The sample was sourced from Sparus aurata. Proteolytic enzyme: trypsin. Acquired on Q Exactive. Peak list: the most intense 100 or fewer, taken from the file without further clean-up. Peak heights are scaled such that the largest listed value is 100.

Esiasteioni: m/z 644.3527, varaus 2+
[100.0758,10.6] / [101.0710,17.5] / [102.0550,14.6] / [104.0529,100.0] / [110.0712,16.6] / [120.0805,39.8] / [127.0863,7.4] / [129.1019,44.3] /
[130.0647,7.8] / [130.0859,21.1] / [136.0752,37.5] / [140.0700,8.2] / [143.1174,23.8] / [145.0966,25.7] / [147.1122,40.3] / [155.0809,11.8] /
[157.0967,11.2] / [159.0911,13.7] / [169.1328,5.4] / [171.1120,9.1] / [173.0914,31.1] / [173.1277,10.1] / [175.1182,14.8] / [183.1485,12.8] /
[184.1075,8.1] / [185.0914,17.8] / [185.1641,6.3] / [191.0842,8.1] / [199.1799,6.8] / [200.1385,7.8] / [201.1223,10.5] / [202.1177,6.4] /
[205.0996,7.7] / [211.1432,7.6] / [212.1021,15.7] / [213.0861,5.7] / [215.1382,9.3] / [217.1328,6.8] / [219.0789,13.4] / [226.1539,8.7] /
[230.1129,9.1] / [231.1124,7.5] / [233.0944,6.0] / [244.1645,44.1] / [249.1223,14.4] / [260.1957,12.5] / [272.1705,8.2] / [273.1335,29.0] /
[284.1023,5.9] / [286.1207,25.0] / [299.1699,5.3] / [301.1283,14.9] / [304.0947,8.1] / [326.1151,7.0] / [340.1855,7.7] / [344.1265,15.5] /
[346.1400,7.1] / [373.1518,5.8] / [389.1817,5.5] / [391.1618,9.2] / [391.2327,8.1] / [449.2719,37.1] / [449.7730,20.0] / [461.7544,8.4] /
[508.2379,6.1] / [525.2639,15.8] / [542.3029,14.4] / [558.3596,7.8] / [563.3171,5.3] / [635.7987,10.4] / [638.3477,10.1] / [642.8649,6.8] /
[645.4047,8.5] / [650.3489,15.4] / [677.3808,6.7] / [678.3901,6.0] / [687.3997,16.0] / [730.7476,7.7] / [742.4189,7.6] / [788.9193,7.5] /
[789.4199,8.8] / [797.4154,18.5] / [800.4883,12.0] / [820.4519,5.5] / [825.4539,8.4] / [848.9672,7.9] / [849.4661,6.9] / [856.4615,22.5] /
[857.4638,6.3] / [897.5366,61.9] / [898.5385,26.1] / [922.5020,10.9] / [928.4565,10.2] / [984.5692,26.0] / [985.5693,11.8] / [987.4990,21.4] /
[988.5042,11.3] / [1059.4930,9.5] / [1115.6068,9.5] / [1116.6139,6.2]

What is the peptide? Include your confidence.
ATMSPLENAILK
Confidence: 99%
Also possible: none

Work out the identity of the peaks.
102.0550 (imm(E)), 104.0529 (imm(M)), 129.1019 (y(1)-18), 130.0859 (y(1)-17), 145.0966 (a(2)), 147.1122 (y(1)), 155.0809 (b(2)-18), 173.0914 (b(2)), 260.1957 (y(2)), 286.1207 (b(3)-18), 299.1699 (internal-NAI), 340.1855 (internal-PLE), 373.1518 (b(4)-18), 391.1618 (b(4)), 449.2719 (y(8)^2), 449.7730 (y(8)^2 M+1), 525.2639 (internal-PLENA), 558.3596 (y(5)), 638.3477 (internal-PLENAI), 687.3997 (y(6)), 800.4883 (y(7)), 897.5366 (y(8)), 898.5385 (y(8) M+1), 984.5692 (y(9)), 985.5693 (y(9) M+1), 1115.6068 (y(10)), 1116.6139 (y(10) M+1)

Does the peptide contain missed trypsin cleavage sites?
Missed cleavages: none.